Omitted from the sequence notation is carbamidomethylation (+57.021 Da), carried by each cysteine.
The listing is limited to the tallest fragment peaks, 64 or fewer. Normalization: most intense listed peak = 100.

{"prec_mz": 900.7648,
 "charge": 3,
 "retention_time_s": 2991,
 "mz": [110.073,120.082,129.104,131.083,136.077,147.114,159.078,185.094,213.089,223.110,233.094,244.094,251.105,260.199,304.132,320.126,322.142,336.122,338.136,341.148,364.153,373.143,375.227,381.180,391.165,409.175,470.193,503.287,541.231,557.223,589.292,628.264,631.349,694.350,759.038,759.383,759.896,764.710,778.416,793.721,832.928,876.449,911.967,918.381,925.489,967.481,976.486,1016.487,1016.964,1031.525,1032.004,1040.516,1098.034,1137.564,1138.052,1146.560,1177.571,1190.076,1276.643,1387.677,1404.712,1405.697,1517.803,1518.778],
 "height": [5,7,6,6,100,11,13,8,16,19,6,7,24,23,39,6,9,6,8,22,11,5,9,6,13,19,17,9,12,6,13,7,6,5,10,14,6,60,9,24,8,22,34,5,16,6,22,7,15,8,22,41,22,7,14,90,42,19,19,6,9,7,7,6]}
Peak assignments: 110.073 immonium H, 120.082 immonium F, 129.104 y1-H2O, 131.083 a2, 136.077 immonium Y, 147.114 y1, 159.078 b2, 185.094 internal-SP, 213.089 internal-PD, 223.110 internal-SY-CO, 233.094 internal-SY-H2O, 244.094 internal-DQ, 251.105 internal-SY, 260.199 y2, 304.132 b3-H2O, 320.126 internal-SYS-H2O, 322.142 b3, 338.136 internal-SYS, 341.148 internal-PDQ, 375.227 y3, 381.180 a4, 391.165 b4-H2O, 409.175 b4, 470.193 internal-PDQE, 503.287 y4, 541.231 internal-PDQEA, 589.292 y9++, 628.264 internal-PDQEAS, 631.349 y5, 778.416 y6, 793.721 y20+++, 832.928 y13++, 876.449 y14++, 911.967 y15++, 925.489 y7, 967.481 y16-H2O++, 976.486 y16++, 1032.004 y17-NH3++, 1040.516 y8, 1098.034 y18++, 1137.564 y19-H2O++, 1138.052 y19-NH3++, 1146.560 y19++, 1177.571 y9, 1190.076 y20++, 1276.643 y10, 1387.677 y11-NH3, 1404.712 y11
Assignment: ASYSPDQEASFLQVHDFFQQDLK
Confidence: confident
Calculated mass: 2699.2504 Da
Error: +8.2 ppm
Intensity explained: 83%
Cleavages seen: 19 of 22
From protein: Voltage-dependent calcium channel gamma-4 subunit (CACNG4, Q9UBN1)
Residues: 290-312
Order taken from the database: A1-S2, D6-Q7, F11-L12

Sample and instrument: Sampled organism(s): Homo sapiens. Acquired with HCD fragmentation.